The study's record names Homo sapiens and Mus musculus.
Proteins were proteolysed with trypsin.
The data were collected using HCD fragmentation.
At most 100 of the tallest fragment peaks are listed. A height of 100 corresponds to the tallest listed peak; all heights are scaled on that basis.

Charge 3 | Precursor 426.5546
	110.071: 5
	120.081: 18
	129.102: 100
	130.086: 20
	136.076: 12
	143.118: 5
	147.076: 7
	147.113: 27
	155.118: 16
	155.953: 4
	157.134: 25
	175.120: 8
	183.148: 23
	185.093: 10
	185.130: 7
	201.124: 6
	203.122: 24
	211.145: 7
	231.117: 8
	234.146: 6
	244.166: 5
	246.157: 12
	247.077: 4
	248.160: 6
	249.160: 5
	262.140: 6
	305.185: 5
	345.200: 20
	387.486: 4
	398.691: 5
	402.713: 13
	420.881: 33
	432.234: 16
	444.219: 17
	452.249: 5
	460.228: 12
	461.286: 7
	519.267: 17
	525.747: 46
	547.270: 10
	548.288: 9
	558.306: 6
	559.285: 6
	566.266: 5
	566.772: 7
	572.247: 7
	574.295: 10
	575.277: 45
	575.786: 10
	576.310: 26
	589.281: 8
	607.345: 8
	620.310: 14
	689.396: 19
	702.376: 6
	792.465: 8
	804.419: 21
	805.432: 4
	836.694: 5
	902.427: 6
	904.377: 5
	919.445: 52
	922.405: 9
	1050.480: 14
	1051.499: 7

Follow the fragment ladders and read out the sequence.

With m/z 426.5546 and charge 3+, the precursor has a neutral mass of 1276.642 Da.

We read the y series from the C-terminus, starting from water plus a proton (19.018):
y1 147.113: +128.095 = K
y2 234.146: +87.033 = S
y3 305.185: +71.039 = A
y4 461.286: +156.101 = R
y5 576.310: +115.024 = D
y6 689.396: +113.086 = L/I
y7 804.419: +115.023 = D
y8 919.445: +115.026 = D
y9 1050.480: +131.035 = M
Last y -> MH+ (whole peptide): 227.17 = a gap that could be K + V

Together the steps give [227.17]MDDLDRASK, with each open stretch written as its mass. Read L as L or I.

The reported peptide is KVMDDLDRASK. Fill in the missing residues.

Gap 227.17 -> KV (227.163)
Whole peptide: calculated 1276.645 Da, measured 1276.642.

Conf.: firm
Annotated peaks: {"y1": 147.113, "y2": 234.146, "y3": 305.185, "y4": 461.286, "y5": 576.310, "y6": 689.396, "y6 2+": 345.200, "y7": 804.419, "y7 2+": 402.713, "y8": 919.445, "y8 2+": 460.228, "y9": 1050.480, "y9 2+": 525.747, "y10 2+": 575.277, "b10 2+": 566.266, "y1-H2O": 129.102, "y1-NH3": 130.086, "y5-H2O": 558.306, "y5-NH3": 559.285, "y8-NH3": 902.427, "y10-NH3 2+": 566.772, "b2-NH3": 211.145, "b5-NH3": 572.247, "precursor-NH3 3+": 420.881, "VM-CO internal": 203.122, "VM internal": 231.117, "MD internal": 247.077}